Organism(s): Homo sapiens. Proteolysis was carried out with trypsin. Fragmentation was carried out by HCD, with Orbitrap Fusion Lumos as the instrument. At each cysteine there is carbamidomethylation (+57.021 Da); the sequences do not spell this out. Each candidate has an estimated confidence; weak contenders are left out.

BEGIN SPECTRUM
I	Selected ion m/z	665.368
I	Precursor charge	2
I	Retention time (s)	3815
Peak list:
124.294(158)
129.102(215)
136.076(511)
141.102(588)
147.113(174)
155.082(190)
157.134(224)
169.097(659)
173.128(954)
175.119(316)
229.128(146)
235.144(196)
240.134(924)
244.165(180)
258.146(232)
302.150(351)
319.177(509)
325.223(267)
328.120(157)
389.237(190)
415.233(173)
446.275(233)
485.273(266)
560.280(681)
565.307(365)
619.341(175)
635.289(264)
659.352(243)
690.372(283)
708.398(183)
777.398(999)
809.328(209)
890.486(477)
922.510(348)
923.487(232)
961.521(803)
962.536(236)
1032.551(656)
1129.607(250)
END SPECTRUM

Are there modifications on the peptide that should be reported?
The answer is no.

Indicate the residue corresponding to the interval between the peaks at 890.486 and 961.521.
Spacing 71.035 -> alanine (A), residue mass 71.037.

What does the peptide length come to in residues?
Residues: 13.

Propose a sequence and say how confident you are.
- SLPAALSATEIEK | 0.99

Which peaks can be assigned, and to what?
y1	147.11
y3	389.24
y5	619.34
y6	690.37
y7	777.40
y8	890.49
y9	961.52
y10	1032.55
y11	1129.61
y11²⁺	565.31
y1-H2O	129.10
y2-H2O	258.15
b10-H2O	923.49
a2	173.13
internal PA-CO	141.10
internal PA	169.10
internal PAA	240.13

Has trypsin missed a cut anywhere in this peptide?
The peptide contains none.